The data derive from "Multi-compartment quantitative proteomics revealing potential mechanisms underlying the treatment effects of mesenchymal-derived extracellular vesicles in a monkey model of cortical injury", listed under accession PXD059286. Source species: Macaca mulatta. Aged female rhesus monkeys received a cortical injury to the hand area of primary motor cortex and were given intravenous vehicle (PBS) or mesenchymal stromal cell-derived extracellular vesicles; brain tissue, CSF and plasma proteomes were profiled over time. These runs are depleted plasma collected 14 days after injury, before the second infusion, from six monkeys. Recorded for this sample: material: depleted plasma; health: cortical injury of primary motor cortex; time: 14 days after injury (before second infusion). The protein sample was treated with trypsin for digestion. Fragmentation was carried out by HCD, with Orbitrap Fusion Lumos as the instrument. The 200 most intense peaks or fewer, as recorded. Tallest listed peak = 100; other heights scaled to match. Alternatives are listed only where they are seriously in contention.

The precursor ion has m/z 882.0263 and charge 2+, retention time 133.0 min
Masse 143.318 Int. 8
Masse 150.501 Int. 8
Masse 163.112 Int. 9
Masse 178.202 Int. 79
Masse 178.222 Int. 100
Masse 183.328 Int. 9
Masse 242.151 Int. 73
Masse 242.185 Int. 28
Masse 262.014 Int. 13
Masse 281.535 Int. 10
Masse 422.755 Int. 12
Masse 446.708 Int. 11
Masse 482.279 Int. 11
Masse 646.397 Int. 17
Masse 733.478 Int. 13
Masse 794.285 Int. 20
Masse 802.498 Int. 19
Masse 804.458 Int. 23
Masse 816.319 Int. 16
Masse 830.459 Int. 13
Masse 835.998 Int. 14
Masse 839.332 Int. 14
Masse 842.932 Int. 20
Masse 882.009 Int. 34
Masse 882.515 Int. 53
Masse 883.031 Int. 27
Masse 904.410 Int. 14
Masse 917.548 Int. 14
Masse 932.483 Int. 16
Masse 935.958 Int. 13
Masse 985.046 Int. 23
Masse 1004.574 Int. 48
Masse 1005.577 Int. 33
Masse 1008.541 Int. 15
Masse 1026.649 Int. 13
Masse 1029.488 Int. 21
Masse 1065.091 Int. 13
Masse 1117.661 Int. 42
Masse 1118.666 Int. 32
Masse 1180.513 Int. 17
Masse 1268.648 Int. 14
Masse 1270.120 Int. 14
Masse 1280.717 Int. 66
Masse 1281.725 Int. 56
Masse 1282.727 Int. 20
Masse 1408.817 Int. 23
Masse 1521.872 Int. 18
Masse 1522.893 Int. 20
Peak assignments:
  804.458 y7
  917.548 y8
  1004.574 y9
  1117.661 y10
  1280.717 y11
  1408.817 y12
  242.151 b2
  646.397 b5
  1005.577 y9 isotope
  1118.666 y10 isotope
  1281.725 y11 isotope
  1282.727 y11 2nd isotope
Top hit: LQLKYLSLLTTLSNR
Confidence in the match: firm
Modifications: none; Bonds covered: 7 of 14; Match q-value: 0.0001; Protein match: Vitamin D-binding protein (GC, F6WR51); Organism: Macaca mulatta